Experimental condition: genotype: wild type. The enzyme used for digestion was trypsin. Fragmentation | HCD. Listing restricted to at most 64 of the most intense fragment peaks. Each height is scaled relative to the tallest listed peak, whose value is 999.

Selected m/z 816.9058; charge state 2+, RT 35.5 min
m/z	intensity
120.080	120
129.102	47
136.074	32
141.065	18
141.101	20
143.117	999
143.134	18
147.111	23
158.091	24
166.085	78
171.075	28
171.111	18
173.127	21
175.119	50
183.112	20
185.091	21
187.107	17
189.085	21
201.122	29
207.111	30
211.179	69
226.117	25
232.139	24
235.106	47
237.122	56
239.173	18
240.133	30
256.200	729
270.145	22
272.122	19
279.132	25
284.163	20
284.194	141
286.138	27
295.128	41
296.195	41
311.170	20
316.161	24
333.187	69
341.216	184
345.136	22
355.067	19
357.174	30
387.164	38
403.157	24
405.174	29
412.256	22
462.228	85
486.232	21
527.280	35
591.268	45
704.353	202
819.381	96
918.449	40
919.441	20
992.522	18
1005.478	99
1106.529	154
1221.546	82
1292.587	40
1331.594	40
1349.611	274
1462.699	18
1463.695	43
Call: [+57.0215]-ILGADTSVDLEETGR [85%]
Elemental formula: C67H113N19O28; Theoretical neutral mass: 1631.8002 Da; Intensity explained: 76%; Backbone bonds with an ion: 14 of 14
Peak annotations:
120.080	120	?
129.102	47	?
136.074	32	?
141.065	18	?
141.101	20	?
143.117	999	a1
143.134	18	?
147.111	23	?
158.091	24	y1-NH3
166.085	78	?
171.075	28	int. TS-H2O
171.111	18	b1
173.127	21	?
175.119	50	y1
183.112	20	?
185.091	21	?
187.107	17	int. SV
189.085	21	int. TS
201.122	29	?
207.111	30	?
211.179	69	?
226.117	25	?
232.139	24	y2
235.106	47	?
237.122	56	?
239.173	18	?
240.133	30	?
256.200	729	a2
270.145	22	?
272.122	19	?
279.132	25	?
284.163	20	?
284.194	141	b2
286.138	27	?
295.128	41	?
296.195	41	?
311.170	20	?
316.161	24	y3-NH3
333.187	69	y3
341.216	184	b3
345.136	22	int. GADT
355.067	19	?
357.174	30	int. LGAD
387.164	38	?
403.157	24	?
405.174	29	?
412.256	22	b4
462.228	85	y4
486.232	21	?
527.280	35	b5
591.268	45	y5
704.353	202	y6
819.381	96	y7
918.449	40	y8
919.441	20	?
992.522	18	?
1005.478	99	y9
1106.529	154	y10
1221.546	82	y11
1292.587	40	y12
1331.594	40	y13-H2O
1349.611	274	y13
1462.699	18	y14
1463.695	43	?